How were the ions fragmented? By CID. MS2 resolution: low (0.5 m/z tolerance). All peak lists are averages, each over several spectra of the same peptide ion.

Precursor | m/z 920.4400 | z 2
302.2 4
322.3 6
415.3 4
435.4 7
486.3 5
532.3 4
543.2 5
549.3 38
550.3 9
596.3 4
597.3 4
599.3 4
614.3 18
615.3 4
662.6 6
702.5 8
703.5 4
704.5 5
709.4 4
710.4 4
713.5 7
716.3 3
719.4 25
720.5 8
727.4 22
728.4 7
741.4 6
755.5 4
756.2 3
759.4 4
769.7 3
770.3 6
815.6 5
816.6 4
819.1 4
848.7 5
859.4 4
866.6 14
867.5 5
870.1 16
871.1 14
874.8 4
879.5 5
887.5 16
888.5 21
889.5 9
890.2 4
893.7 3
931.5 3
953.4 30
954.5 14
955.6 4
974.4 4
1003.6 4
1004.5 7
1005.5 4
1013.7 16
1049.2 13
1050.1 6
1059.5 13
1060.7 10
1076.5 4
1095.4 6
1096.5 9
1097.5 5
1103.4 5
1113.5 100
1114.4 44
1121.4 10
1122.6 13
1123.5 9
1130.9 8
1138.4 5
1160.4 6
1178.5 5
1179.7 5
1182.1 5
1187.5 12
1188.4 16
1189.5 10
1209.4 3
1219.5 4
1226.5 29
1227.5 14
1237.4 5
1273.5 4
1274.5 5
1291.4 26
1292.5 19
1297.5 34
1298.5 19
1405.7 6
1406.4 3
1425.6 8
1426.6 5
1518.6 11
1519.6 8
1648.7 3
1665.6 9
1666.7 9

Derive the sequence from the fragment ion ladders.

Since the precursor at m/z 920.4400 has charge 2+, its neutral mass is 1838.865 Da.

In the y series, reading runs from the C-terminus and begins at water plus a proton (19.018):
y2 322.3: +303.3 = possibly F + R, or M(+15.99) + R
y3 435.4: +113.1 = L/I
y4 549.3: +113.9 = N
y6 719.4: +170.1 = possibly A + V, or G + L/I
y7 866.6: +147.2 = maybe F, or M(+15.99)
y8 953.4: +86.8 = S
y 1113.5: +160.1 = possibly C + G
y 1226.5: +113.0 = L/I
y 1297.5: +71.0 = A
y 1425.6: +128.1 = K/Q
MH+ exceeds the last y ion by 414.3, corresponding to residues not identified by this step

From the N-terminus, the b series, with one proton (1.007) as its origin:
b 302.2: +301.2 = possibly D + W
b 415.3: +113.1 = L/I
b 543.2: +127.9 = K/Q
b 614.3: +71.1 = A
b 727.4: +113.1 = L/I
b 887.5: +160.1 = possibly C + G
b 974.4: +86.9 = S
b 1121.4: +147.0 = maybe F, or M(+15.99)
b 1178.5: +57.1 = G
b 1291.4: +112.9 = L/I
b 1405.7: +114.3 = N
b 1518.6: +112.9 = L/I
b 1665.6: +147.0 = F
Between the last b ion and the whole peptide (MH+ - H2O): 156.3 = R

What the steps support is [301.2 Da]L(K/Q)AL[160.1 Da]S[147.0 Da]GLNLFR; they leave the rest open. Leu and Ile weigh the same, so both are written L.

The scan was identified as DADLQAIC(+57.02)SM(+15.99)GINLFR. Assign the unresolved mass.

DAD accounts for the 301.2 gap (calc. 301.091).
C(+57.02) accounts for the 160.1 gap (calc. 160.031).
M(+15.99) accounts for the 147.0 gap (calc. 147.035).
The peptide's calculated mass is 1838.866 Da.

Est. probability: 99%
What each peak is:
y2 322.3
y3 435.4
y4 549.3
y6 719.4
y7 866.6
y8 953.4
y9 1113.5
y10 1226.5
y11 1297.5
y12 1425.6
y12^2 713.5
b3 302.2
b4 415.3
b5 543.2
b6 614.3
b7 727.4
b8 887.5
b9 974.4
b10 1121.4
b11 1178.5
b12 1291.4
b13 1405.7
b14 1518.6
b15 1665.6
y4-NH3 532.3
y6-NH3 702.5
y9-H2O 1095.4
y9-NH3 1096.5
b6-H2O 596.3
b6-NH3 597.3
b7-H2O 709.4
b7-NH3 710.4
b10-H2O 1103.4
b11-H2O 1160.4
b12-H2O 1273.5
b12-NH3 1274.5
b15-NH3 1648.7
a8 859.4
y4+i 550.3
b6+i 615.3
y6-NH3+i 703.5
y6+i 720.5
b7+i 728.4
y7+i 867.5
y8+i 954.5
y9-NH3+i 1097.5
y9+i 1114.4
b11+i 1179.7
y10+i 1227.5
b12+i 1292.5
y11+i 1298.5
y12+i 1426.6
b14+i 1519.6
b15+i 1666.7